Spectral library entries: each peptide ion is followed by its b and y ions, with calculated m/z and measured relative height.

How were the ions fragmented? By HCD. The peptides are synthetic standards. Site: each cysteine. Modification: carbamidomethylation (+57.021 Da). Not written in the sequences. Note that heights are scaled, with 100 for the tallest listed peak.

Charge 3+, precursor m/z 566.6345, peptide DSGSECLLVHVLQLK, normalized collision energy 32
147.113	37	y1
203.066	65	b2
260.197	32	y2
347.120	8	b4
369.237	32	y6++
388.255	19	y3
418.771	8	y7++
475.313	27	y8++
501.340	30	y4
531.855	23	y9++
600.408	30	y5
611.871	84	y10++
676.392	54	y11++
719.908	47	y12++
737.467	88	y6
748.419	100	y13++
836.535	51	y7
949.619	44	y8
1062.703	13	y9
1222.734	9	y10

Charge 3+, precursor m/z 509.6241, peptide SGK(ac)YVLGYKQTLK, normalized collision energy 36
145.061	28	b2
147.113	39	y1
260.197	10	y2
309.203	2	y5++
315.166	100	b3
361.245	13	y3
390.734	5	y6++
419.245	19	y7++
475.787	56	y8++
478.230	19	b4
489.303	26	y4
525.321	30	y9++
577.298	12	b5
606.853	40	y10++
617.398	32	y5
691.906	10	y11++
720.417	8	y12++
780.461	15	y6
837.483	99	y7
950.567	88	y8
1049.635	27	y9
1212.699	13	y10

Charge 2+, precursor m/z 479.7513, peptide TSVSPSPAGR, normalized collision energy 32
175.119	12	y1
189.087	26	b2
232.140	1	y2
244.135	2	y5++
288.155	5	b3
292.661	17	y6++
336.177	5	y7++
375.187	6	b4
400.230	19	y4
487.262	13	y5
584.315	100	y6
671.347	81	y7
770.416	24	y8
857.448	3	y9